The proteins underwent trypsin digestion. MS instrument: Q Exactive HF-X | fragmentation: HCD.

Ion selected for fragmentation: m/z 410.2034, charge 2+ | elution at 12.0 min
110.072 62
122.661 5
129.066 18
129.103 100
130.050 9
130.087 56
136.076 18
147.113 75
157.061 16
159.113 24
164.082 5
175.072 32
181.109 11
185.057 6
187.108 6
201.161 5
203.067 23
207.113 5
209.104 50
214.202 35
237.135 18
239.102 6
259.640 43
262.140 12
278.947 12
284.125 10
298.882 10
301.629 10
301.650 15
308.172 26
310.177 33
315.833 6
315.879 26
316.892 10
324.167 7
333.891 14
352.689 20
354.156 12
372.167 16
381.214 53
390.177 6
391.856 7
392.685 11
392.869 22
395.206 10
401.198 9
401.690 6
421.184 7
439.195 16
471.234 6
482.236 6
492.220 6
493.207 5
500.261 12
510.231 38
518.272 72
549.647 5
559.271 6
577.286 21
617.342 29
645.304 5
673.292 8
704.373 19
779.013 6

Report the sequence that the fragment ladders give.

In neutral form, the 2+ precursor at m/z 410.2034 has a mass of 818.392 Da.

The y series goes from the C-terminus, and its starting value is water plus a proton (19.018):
y1 147.113: +128.095 = K
y2 310.177: +163.064 = Y
y3 381.214: +71.037 = A
y4 518.272: +137.058 = H
y5 617.342: +99.070 = V
y6 704.373: +87.031 = S
From the last y ion to the intact peptide (MH+): 115.03 = perhaps D

Start at 1.007 (a proton) and follow the b series from the N-terminus:
b2 203.067: +202.060 = a gap that may be A + M, or D + S (this step gives no order)
b4 439.195: +236.128 = a gap that may be H + V (this step gives no order)
b5 510.231: +71.036 = A
b6 673.292: +163.061 = Y
From the last b ion to the whole peptide (MH+, less water): 128.10 = K

Putting the steps together: [115.03]SVHAYK. This is not a full sequence.

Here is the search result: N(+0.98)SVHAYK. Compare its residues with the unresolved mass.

115.03 = N(+0.98) (calculated 115.027)
Total: 818.392 Da calculated, 818.392 Da from the precursor.

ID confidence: high, 99%
Marked peaks: Imm-H 110.072, y1-H2O 129.103, y1-NH3 130.087, Imm-Y 136.076, y1 147.113, internal SV-CO 159.113, a2 175.072, internal HA-CO 181.109, b2-H2O 185.057, internal SV 187.108, b2 203.067, internal HA 209.104, internal VH 237.135, y4²⁺ 259.640, b3-H2O 284.125, internal VHA 308.172, y2 310.177, internal SVH 324.167, y6²⁺ 352.689, internal HAY 372.167, y3 381.214, internal SVHA 395.206, precursor-H2O²⁺ 401.198, precursor-NH3²⁺ 401.690, b4-H2O 421.184, b4 439.195, internal VHAY 471.234, a5 482.236, b5-H2O 492.220, b5-NH3 493.207, y4-H2O 500.261, b5 510.231, y4 518.272, y5 617.342, a6 645.304, b6 673.292, y6 704.373